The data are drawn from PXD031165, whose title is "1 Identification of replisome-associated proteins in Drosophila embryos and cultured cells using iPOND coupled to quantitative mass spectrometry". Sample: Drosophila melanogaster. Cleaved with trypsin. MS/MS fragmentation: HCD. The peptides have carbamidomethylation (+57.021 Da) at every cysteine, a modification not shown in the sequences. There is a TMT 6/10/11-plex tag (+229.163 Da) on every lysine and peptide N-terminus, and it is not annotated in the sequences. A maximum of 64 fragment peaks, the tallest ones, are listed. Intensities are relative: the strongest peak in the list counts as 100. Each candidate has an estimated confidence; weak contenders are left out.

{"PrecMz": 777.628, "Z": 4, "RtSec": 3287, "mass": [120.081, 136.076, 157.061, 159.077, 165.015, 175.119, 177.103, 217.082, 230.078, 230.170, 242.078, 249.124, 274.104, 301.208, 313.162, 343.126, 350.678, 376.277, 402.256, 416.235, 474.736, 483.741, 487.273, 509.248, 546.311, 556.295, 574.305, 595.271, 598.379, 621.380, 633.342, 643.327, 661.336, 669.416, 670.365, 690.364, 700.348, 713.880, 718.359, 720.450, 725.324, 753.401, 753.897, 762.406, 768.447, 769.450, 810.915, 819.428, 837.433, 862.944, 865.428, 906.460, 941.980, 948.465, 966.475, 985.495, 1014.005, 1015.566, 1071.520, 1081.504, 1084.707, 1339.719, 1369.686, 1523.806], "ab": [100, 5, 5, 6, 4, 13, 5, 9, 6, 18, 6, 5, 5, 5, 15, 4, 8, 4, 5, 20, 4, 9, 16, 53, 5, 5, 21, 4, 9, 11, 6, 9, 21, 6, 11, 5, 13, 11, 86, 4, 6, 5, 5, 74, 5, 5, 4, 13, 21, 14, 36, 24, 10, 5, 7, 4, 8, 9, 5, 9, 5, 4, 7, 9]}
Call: ADASSGFTDGSASSNPSGSLKTDGNYR (0.99)
Modified residues: only the fixed ones
Calculated monoisotopic mass: 3106.4845 Da
Cleavages seen: 20 of 26
Protein's organism: Drosophila melanogaster
Measured neutral mass: 3106.483 Da
Interpreted peaks: 120.08 = imm. F, 136.08 = imm. Y, 159.08 = AS internal, 175.12 = y1, 217.08 = TD internal, 230.17 = cleaved tag, 249.12 = FT internal, 274.10 = DAS internal, 301.21 = b1, 416.24 = b2, 487.27 = b3, 509.25 = y4, 546.31 = a4, 556.30 = b4-H2O, 574.31 = b4, 633.34 = y9-NH3 2+, 643.33 = b5-H2O, 661.34 = b5, 670.37 = y10 2+, 690.36 = a6, 700.35 = b6-H2O, 713.88 = y11 2+, 718.36 = b6, 725.32 = y6, 753.40 = y12-H2O 2+, 753.90 = y12-NH3 2+, 762.41 = y12 2+, 810.92 = y13-NH3 2+, 819.43 = y13 2+, 837.43 = a7, 862.94 = y14 2+, 865.43 = b7, 906.46 = y15 2+, 941.98 = y16 2+, 948.47 = b8-H2O, 966.48 = b8, 985.50 = y17 2+, 1014.01 = y18 2+, 1071.52 = y19 2+, 1081.50 = b9, 1339.72 = y10, 1523.81 = y12